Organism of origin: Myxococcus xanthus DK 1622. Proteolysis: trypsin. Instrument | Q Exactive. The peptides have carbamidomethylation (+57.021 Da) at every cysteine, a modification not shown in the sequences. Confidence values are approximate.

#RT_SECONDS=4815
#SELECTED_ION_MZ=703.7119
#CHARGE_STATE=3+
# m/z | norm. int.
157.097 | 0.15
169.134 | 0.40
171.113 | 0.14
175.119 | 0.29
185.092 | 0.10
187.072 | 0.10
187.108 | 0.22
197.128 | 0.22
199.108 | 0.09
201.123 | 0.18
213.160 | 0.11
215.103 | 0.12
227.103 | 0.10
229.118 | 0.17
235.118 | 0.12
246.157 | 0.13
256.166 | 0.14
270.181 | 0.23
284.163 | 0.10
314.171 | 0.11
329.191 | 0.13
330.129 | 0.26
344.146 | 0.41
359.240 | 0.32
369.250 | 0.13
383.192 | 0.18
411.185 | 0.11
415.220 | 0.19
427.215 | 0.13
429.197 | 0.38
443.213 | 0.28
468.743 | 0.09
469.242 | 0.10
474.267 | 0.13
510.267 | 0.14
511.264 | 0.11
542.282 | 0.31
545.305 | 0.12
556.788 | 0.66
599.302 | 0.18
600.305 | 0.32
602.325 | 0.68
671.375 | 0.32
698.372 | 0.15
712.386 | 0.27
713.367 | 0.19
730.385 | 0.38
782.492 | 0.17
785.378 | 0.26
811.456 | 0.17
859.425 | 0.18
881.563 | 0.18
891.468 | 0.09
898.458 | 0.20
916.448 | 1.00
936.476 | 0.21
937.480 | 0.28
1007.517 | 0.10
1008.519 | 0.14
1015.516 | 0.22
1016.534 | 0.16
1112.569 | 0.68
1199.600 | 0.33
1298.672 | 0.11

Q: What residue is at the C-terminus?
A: Arginine, symbol R.

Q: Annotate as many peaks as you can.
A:
175.119 → y1+ +R
246.157 → y2+ +A
359.240 → y3+ +I
474.267 → y4+ +D
545.305 → y5+ +A
602.325 → y6+ +G
730.385 → y7+ +Q
859.425 → y8+ +E
916.448 → y9+ +G
1015.516 → y10+ +V
1112.569 → y11+ +P
556.788 → y11++
1199.600 → y12+ +S
600.305 → y12++
1298.672 → y13+ +V
229.118 → b2+ +ID
344.146 → b3+ +D
443.213 → b4+ +V
542.282 → b5+ +V
712.386 → b7+ +LG
811.456 → b8+ +V
201.123 → a2+
415.220 → a4+
157.097 → internal GV
169.134 → internal PV-CO
171.113 → internal LG
185.092 → internal SP
187.072 → internal GE
187.108 → internal VS
197.128 → internal PV
213.160 → internal VL
215.103 → internal DV
256.166 → internal GVV
270.181 → internal VLG
314.171 → internal DVV
330.129 → internal DDV
369.250 → internal VVLG
383.192 → internal PVGE
429.197 → internal DDVV

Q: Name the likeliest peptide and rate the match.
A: {"IDDVVLGVVSPVGEQGADIAR": "99%"}

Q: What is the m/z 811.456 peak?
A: Ion: b8+. m/z: 811.456. Corresponds to the first 8 residues (IDDVVLGV), charge 1+.